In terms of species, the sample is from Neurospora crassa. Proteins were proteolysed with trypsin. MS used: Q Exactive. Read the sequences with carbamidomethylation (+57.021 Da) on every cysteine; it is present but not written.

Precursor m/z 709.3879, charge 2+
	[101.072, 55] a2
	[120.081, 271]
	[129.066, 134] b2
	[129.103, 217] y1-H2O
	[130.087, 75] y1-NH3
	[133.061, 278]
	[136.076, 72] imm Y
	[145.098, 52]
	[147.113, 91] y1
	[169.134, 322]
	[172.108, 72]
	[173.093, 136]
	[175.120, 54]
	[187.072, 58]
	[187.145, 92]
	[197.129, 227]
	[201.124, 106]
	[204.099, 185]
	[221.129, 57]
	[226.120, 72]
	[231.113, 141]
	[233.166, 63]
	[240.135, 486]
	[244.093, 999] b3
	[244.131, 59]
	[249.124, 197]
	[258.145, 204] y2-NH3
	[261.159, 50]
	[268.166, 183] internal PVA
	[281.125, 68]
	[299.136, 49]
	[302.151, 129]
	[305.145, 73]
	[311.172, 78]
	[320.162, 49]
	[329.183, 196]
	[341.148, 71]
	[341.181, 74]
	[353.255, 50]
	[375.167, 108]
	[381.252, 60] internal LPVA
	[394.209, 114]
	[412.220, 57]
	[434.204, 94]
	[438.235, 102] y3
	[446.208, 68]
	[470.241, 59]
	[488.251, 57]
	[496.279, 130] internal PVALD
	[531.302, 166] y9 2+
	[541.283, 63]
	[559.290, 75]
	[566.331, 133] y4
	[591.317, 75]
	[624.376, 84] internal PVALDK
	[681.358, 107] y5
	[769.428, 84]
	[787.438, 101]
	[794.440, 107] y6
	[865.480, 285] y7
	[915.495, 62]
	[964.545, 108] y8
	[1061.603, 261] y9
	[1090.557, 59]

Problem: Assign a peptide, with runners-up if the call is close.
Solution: AGDLPVALDKYQK
Reliability: 99%